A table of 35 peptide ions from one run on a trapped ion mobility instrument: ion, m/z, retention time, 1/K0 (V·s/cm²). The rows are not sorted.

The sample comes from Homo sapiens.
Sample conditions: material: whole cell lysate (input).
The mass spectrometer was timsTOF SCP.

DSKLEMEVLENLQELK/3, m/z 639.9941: 53.3 min, 1/K0 0.887
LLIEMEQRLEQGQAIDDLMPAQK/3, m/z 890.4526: 49.5 min, 1/K0 1.106
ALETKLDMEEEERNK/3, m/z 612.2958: 20.4 min, 1/K0 0.870
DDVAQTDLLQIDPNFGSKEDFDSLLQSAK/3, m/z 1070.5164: 55.7 min, 1/K0 1.128
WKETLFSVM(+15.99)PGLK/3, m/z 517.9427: 41.2 min, 1/K0 0.764
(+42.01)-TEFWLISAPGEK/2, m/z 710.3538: 57.1 min, 1/K0 0.999
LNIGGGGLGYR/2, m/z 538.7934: 30.0 min, 1/K0 0.869
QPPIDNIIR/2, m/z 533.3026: 32.9 min, 1/K0 0.878
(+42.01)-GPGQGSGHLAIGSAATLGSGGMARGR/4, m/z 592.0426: 22.0 min, 1/K0 0.864
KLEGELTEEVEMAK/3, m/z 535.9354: 30.6 min, 1/K0 0.834
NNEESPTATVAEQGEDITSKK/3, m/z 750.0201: 24.9 min, 1/K0 0.992
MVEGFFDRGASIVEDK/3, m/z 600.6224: 39.5 min, 1/K0 0.839
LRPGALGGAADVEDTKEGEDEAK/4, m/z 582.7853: 21.6 min, 1/K0 0.895
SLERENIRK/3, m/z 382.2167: 11.2 min, 1/K0 0.686
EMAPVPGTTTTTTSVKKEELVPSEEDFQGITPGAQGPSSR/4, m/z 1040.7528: 39.0 min, 1/K0 1.109
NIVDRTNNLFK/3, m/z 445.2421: 30.0 min, 1/K0 0.725
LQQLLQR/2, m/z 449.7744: 22.3 min, 1/K0 0.796
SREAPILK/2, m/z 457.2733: 14.8 min, 1/K0 0.825
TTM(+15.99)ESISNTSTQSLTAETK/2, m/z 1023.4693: 29.3 min, 1/K0 1.186
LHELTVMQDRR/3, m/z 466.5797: 19.4 min, 1/K0 0.766
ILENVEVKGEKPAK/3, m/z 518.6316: 17.8 min, 1/K0 0.839
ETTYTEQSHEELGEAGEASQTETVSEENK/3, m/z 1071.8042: 22.9 min, 1/K0 1.064
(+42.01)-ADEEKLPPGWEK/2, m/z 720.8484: 30.1 min, 1/K0 0.985
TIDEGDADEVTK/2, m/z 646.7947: 16.6 min, 1/K0 0.914
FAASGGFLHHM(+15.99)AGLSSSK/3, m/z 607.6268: 32.5 min, 1/K0 0.877
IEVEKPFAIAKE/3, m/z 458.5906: 31.4 min, 1/K0 0.784
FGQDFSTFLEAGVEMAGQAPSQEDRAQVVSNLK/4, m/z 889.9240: 56.3 min, 1/K0 1.108
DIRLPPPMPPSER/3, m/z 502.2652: 34.3 min, 1/K0 0.739
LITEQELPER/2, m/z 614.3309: 25.9 min, 1/K0 0.898
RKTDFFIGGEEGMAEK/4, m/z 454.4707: 28.4 min, 1/K0 0.760
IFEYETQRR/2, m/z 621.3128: 18.5 min, 1/K0 0.928
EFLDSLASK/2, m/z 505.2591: 33.1 min, 1/K0 0.823
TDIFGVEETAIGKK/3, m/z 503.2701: 36.6 min, 1/K0 0.791
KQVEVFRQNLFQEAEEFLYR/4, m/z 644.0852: 56.1 min, 1/K0 0.904
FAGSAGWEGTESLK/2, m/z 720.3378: 30.6 min, 1/K0 0.982